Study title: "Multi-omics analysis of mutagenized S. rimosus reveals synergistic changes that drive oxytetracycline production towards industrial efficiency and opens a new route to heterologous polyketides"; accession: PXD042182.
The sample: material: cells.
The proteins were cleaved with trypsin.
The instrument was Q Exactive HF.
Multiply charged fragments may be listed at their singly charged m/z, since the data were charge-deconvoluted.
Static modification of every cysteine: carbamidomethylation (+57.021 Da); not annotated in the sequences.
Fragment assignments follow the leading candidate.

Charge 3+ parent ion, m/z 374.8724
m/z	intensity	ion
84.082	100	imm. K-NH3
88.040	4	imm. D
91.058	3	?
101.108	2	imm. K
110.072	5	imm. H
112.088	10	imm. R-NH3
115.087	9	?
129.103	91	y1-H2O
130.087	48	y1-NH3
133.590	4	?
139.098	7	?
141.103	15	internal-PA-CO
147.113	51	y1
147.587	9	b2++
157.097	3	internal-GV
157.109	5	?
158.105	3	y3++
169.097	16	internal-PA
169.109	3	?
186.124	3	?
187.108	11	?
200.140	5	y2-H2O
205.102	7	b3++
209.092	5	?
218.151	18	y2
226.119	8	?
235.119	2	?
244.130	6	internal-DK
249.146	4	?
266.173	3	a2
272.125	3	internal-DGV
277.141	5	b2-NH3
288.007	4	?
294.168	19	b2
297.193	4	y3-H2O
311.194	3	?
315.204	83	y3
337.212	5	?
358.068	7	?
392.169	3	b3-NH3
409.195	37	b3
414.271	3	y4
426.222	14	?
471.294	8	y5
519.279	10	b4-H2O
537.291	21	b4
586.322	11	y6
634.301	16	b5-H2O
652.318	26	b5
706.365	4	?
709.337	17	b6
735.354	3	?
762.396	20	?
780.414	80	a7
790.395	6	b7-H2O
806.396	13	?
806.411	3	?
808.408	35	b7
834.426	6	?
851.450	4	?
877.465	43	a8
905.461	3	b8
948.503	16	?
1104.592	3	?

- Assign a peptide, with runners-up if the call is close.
    RHDKDGVPAK (0.99)

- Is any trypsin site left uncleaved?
  2: after R1 and K4.

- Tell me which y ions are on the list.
  y1, y2, y3, y4, y5 and y6.

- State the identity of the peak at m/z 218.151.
  You are looking at y2 at m/z 218.151, which corresponds to the last 2 residues (AK), charge 1+.